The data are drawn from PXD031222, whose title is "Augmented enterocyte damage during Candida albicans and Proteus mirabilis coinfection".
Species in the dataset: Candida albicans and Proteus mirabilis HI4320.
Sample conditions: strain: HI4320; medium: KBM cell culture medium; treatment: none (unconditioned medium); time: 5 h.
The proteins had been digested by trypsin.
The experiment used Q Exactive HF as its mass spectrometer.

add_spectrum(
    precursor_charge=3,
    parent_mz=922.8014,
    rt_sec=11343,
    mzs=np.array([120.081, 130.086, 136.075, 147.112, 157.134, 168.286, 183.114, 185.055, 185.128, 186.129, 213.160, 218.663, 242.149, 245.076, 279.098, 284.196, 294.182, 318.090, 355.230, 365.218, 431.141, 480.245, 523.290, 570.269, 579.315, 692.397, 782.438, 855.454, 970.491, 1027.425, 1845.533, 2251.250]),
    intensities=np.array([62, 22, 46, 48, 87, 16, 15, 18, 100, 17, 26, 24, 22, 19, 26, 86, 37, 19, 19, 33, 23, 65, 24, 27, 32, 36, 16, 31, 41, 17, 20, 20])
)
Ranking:
1. ALVAANIEMGLALADDEVDYLVDAFK, probability 90%
Elemental formula: C124H196N28O41S | Calculated monoisotopic mass: 2765.3833 Da | Matched intensity: 85% | Protein: Phosphoribosylformylglycinamidine synthase (purL, B4EZW3) | Location: 169-194
Ion assignments:
120.08 → Imm-F
130.09 → y1-NH3
136.08 → Imm-Y
147.11 → y1
157.13 → a2
183.11 → y3²⁺
185.13 → b2
186.13 → b2 13C
213.16 → int LV
242.15 → int VAA
245.08 → int DE
279.10 → int DY
284.20 → b3
294.18 → y2
355.23 → b4
365.22 → y3
431.14 → int ADDE
480.25 → y4
523.29 → b6-NH3
579.32 → y5
692.40 → y6
782.44 → b8
855.45 → y7
970.49 → b10